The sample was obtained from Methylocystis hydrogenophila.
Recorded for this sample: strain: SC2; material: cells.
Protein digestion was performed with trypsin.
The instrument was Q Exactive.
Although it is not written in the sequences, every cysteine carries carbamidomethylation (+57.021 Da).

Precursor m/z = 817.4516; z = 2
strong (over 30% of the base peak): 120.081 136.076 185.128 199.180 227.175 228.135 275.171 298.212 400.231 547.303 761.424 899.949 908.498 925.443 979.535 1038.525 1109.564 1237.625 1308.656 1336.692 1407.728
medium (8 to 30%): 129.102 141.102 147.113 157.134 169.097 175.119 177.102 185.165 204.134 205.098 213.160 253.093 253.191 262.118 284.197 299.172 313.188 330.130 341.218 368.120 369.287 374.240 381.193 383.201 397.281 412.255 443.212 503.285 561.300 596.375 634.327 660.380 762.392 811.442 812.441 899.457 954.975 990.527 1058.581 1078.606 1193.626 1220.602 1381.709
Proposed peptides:
#1 LAIVQALYQMEVAGK (confidence 99%)
Elemental formula: C74H124N18O21S
Calculated mass: 1632.8909 Da
Precursor mass error: -1.4 ppm
Share of listed intensity explained: 46%
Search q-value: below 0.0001
Residues whose order the peaks leave open: L1-A2, Y8-Q9
Fragment assignments:
| m/z | ion |
|---|---|
| 129.102 | y1-H2O |
| 136.076 | Imm-Y |
| 147.113 | y1 |
| 157.134 | a2 |
| 185.128 | b2 |
| 204.134 | y2 |
| 228.135 | internal-VAG |
| 275.171 | y3 |
| 284.197 | internal-AIV |
| 298.212 | b3 |
| 299.172 | internal-VQA |
| 313.188 | internal-QAL |
| 341.218 | internal-IVQ |
| 369.287 | a4 |
| 374.240 | y4 |
| 397.281 | b4 |
| 412.255 | internal-AIVQ |
| 503.285 | y5 |
| 596.375 | b6 |
| 634.327 | y6 |
| 925.443 | y8 |
| 1038.525 | y9 |
| 1109.564 | y10 |
| 1220.602 | y11-NH3 |
| 1237.625 | y11 |
| 1336.692 | y12 |